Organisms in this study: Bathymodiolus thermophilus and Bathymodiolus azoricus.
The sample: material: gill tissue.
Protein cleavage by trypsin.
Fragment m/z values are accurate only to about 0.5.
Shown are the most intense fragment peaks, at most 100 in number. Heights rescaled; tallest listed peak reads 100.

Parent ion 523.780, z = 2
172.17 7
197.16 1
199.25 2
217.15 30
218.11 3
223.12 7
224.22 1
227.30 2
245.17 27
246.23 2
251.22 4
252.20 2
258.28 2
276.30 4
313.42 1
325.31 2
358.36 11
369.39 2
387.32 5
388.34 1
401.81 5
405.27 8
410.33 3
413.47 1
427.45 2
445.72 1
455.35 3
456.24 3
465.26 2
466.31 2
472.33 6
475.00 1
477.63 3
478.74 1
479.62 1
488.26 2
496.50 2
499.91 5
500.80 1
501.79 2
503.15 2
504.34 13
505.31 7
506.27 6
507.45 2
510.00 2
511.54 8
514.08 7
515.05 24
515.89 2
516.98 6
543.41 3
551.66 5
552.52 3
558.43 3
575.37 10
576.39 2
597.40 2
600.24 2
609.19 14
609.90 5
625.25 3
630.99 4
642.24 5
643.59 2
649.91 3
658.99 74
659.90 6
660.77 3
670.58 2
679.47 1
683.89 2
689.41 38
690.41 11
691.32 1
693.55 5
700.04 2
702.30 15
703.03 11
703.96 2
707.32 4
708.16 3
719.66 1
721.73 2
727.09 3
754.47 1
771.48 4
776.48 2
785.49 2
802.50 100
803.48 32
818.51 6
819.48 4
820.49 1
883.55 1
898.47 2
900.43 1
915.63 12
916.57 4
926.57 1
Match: MLLNAVEEK
Estimated confidence: near certain, 99%
Modifications: none | Intensity explained: 53% | Cleavages seen: 7 of 8 | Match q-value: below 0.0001 | Residues the ladder does not order: E8-K9
Fragment ions: 276.30 [y2]; 405.27 [y3]; 504.34 [y4]; 575.37 [y5]; 689.41 [y6]; 802.50 [y7]; 915.63 [y8]; 245.17 [b2]; 358.36 [b3]; 472.33 [b4]; 543.41 [b5]; 771.48 [b7]; 258.28 [y2-H2O]; 387.32 [y3-H2O]; 558.43 [y5-NH3]; 785.49 [y7-NH3]; 455.35 [b4-NH3]; 217.15 [a2]; 515.05 [prec-H2O^2]; 388.34 [y3-H2O isotope]; 576.39 [y5 isotope]; 690.41 [y6 isotope]; 803.48 [y7 isotope]; 916.57 [y8 isotope]